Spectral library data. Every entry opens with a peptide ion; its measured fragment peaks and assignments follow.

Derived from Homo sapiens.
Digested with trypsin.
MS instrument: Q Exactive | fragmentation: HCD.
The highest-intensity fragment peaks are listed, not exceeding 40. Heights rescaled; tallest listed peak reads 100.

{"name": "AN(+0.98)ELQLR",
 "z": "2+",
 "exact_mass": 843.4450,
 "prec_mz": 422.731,
 "mass": [128.082,129.103,130.066,130.087,134.045,136.076,143.119,146.061,147.113,149.024,156.077,158.093,159.093,173.129,175.120,183.150,185.166,187.072,187.108,195.090,197.129,201.124,215.140,217.083,245.077,258.145,262.151,288.205,303.179,316.681,322.188,375.238,416.263,529.349,581.270,595.323,658.390,732.382,744.335,773.418],
 "int": [12,64,12,27,11,61,16,12,39,11,15,25,12,25,100,11,12,20,12,11,18,22,21,12,12,22,11,23,11,29,27,15,33,77,28,21,24,12,11,34],
 "assignment": ["","","","","","","","","","","","y1-NH3","","","y1","","","b2","","","","","","","","","","y2","","","","","y3","y4","","","y5","","","y6"]}
Chance of being right: 99%

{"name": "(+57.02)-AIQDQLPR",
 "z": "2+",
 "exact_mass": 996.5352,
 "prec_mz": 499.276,
 "mass": [129.103,133.043,143.118,158.093,167.082,169.134,175.120,197.129,199.108,201.124,214.156,242.150,244.093,271.177,274.141,276.164,282.182,286.151,290.146,300.193,303.178,337.188,369.699,370.206,384.153,401.179,418.205,436.219,466.231,531.290,579.317,611.318,618.321,628.343,697.363,715.374,738.391,739.378,756.401,869.483],
 "int": [8,8,4,5,4,10,20,5,6,5,100,26,4,8,23,8,13,6,3,4,65,4,7,5,3,8,22,4,4,17,5,5,10,78,6,12,12,24,27,5],
 "assignment": ["","","","y1-NH3","","","y1","","","","a2","b2","internal QD","","","","","","","","","","y6-H2O^2","b3","","","","","","","","y5-NH3","","y5","","","y6-H2O","y6-NH3","y6","y7"]}
Chance of being right: 85%

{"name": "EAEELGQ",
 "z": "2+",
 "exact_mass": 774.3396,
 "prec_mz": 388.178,
 "mass": [129.067,129.103,130.050,147.077,155.082,158.093,170.045,173.093,175.120,183.077,183.113,187.072,197.129,201.087,201.124,204.099,215.140,225.124,241.083,243.135,244.142,259.093,284.125,285.011,290.147,308.162,312.121,330.131,354.167,355.072,356.137,402.698,419.188,423.154,441.164,459.176,473.249,595.322,675.332,676.289],
 "int": [19,53,100,55,38,10,60,19,44,41,28,80,42,25,25,44,16,10,62,10,11,55,10,9,14,13,39,22,13,17,10,13,10,10,14,13,10,17,10,25],
 "assignment": ["y1-H2O","","y1-NH3","y1","","","","a2","","b2-H2O","","y2-NH3","","b2","","y2","internal EL-CO","internal EL-H2O","internal EE-H2O","internal EL","","internal EE","","","","","b3-H2O","b3","","","","","","","b4-H2O","b4","","","",""]}
Chance of being right: 98%